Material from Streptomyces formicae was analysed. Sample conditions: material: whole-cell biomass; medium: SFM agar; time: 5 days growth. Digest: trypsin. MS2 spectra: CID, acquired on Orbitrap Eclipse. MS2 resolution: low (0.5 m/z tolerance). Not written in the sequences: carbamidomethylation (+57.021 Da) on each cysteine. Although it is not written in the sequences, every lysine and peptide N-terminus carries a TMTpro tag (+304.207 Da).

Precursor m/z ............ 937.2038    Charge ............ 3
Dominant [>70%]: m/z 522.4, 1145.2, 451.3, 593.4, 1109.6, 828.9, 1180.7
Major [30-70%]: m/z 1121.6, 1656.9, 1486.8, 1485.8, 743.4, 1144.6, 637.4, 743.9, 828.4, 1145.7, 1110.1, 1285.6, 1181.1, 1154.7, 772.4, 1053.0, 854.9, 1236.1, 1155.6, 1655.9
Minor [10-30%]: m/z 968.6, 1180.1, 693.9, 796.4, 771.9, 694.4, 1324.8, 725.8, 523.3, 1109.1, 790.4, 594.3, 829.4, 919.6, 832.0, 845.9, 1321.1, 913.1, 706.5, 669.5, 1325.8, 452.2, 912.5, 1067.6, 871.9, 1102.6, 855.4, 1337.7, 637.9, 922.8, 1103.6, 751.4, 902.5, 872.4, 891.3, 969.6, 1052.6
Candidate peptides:
- VVADGVDAAGGGLVGISVDFLAAK: 90%
Precursor mass error: +0.5 ppm | Intensity explained: 51% | Cleavages seen: 12 of 23 | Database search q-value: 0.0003 | Order not shown by the fragments: V1-A9, D19-F20
Labelled peaks: y1+ = 451.3, y1+ iso1 = 452.2, y2+ = 522.4, y2+ iso1 = 523.3, y3+ = 593.4, y3+ iso1 = 594.3, b12++ = 637.4, b13++ = 693.9, y4+ = 706.5, b14++ = 743.4, b15++ = 772.4, b16++ = 828.9, y15++ = 854.9, b17++ = 871.9, b18-H2O++ = 912.5, y6+ = 968.6, y6+ iso1 = 969.6, b20++ = 1053.0, y7+ = 1067.6, b9+ = 1102.6, b21++ = 1109.1, b22++ = 1144.6, y8+ = 1154.7, y8+ iso1 = 1155.6, b23++ = 1180.1, y10+ = 1324.8, y10+ iso1 = 1325.8, b14+ = 1485.8, b14+ iso1 = 1486.8, b16+ = 1655.9